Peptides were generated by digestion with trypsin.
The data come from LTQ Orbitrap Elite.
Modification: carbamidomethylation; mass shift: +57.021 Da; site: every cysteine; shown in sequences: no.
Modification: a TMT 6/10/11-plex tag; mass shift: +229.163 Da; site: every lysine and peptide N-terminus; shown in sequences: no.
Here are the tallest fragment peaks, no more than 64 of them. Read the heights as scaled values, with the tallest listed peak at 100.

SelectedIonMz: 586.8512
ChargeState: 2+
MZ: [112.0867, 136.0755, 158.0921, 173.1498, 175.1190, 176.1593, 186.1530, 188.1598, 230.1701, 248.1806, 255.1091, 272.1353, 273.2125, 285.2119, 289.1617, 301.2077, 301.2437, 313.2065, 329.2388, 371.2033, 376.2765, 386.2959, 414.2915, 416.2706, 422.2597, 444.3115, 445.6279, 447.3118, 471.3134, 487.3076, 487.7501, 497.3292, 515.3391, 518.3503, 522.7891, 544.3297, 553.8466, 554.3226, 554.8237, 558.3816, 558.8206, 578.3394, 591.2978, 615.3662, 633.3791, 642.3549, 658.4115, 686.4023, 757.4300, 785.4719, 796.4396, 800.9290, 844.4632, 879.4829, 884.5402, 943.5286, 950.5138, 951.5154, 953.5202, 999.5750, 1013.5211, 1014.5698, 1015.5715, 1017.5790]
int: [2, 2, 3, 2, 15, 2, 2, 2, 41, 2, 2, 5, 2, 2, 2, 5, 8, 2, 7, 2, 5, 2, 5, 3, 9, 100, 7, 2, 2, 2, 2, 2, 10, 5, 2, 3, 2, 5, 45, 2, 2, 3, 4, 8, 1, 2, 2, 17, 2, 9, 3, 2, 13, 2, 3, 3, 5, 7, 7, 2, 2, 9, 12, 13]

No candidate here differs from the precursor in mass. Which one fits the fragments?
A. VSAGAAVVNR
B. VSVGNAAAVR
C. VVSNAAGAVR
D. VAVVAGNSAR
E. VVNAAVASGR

Which one? A, VSAGAAVVNR. The counts of b and y ions that match are 12 for A, 8 for B, 5 for C, 3 for D and 3 for E.

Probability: 0.99
Annotated peaks:
112.0867 Imm-R-NH3
158.0921 y1-NH3
175.1190 y1
230.1701 tag ion
272.1353 y2-NH3
289.1617 y2
301.2437 a1
329.2388 b1
371.2033 y3-NH3
416.2706 b2
487.3076 b3
544.3297 b4
578.3394 precursor-NH3 2+
615.3662 b5
658.4115 a6
686.4023 b6
757.4300 y8
785.4719 b7
844.4632 y9
884.5402 b8